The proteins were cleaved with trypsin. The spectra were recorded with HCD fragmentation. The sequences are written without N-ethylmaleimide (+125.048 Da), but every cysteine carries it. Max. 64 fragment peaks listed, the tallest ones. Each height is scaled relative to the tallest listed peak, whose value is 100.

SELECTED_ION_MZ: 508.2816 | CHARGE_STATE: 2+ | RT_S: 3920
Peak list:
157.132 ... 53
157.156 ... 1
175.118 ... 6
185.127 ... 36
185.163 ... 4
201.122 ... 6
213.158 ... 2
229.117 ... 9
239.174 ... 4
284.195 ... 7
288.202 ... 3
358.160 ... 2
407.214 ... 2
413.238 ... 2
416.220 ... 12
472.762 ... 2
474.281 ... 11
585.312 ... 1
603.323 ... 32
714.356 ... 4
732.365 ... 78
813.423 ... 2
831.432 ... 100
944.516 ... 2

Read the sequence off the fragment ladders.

The 2+ precursor at m/z 508.2816 corresponds to a neutral mass of 1014.549 Da.

From a start of water plus a proton (19.018), the y ions read from the C-terminal end:
y1 175.118: +156.100 = R
y2 288.202: +113.084 = L/I
y3 474.281: +186.079 = W
y4 603.323: +129.042 = E
y5 732.365: +129.042 = E
y6 831.432: +99.067 = V
y7 944.516: +113.084 = L/I
Interval from the last y ion to the full peptide (MH+): 71.04 = A

Here is the b series, read from the N-terminus and starting from a proton (1.007):
b2 185.127: +184.120 = possibly A + L/I
b3 284.195: +99.068 = V
b4 413.238: +129.043 = E

This spectrum was matched to ALVEEWLR, which has a computed mass of 1014.550 Da. These steps cannot tell L from I.

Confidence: confident, 99%
Annotation: 175.12 -> y1, 288.20 -> y2, 474.28 -> y3, 603.32 -> y4, 732.37 -> y5, 831.43 -> y6, 416.22 -> y6^2, 944.52 -> y7, 472.76 -> y7^2, 185.13 -> b2, 284.20 -> b3, 413.24 -> b4, 585.31 -> y4-H2O, 714.36 -> y5-H2O, 813.42 -> y6-H2O, 407.21 -> y6-H2O^2, 157.13 -> a2, 185.16 -> int LV-CO, 201.12 -> int VE-CO, 213.16 -> int LV, 229.12 -> int VE, 358.16 -> int VEE